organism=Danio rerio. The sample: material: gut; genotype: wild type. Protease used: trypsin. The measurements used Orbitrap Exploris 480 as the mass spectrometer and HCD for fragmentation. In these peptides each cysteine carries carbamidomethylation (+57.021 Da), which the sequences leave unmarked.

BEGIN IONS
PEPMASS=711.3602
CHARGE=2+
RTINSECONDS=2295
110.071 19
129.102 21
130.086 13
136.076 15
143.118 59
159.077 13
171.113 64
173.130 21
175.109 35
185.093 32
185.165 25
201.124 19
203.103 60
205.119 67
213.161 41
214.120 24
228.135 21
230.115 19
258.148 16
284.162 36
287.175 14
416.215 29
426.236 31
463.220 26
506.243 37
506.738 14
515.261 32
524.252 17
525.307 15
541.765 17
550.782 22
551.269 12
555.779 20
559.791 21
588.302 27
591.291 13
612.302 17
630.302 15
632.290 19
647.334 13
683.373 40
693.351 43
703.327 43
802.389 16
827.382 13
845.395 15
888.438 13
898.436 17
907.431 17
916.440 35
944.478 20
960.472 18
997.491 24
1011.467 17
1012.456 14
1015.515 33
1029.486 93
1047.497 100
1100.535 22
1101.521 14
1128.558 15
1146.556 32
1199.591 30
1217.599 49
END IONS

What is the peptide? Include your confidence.
1. TTVNVDKDSSVAVS (99%)

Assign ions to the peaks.
205.119 = y2, 907.431 = y9, 203.103 = b2, 416.215 = b4, 630.302 = b6, 960.472 = b9, 1047.497 = b10, 524.252 = b10^2+, 1146.556 = b11, 1217.599 = b12, 258.148 = y3-H2O, 185.093 = b2-H2O, 284.162 = b3-H2O, 612.302 = b6-H2O, 1029.486 = b10-H2O, 1128.558 = b11-H2O, 1199.591 = b12-H2O, 175.109 = a2

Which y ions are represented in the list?
y2 and y9.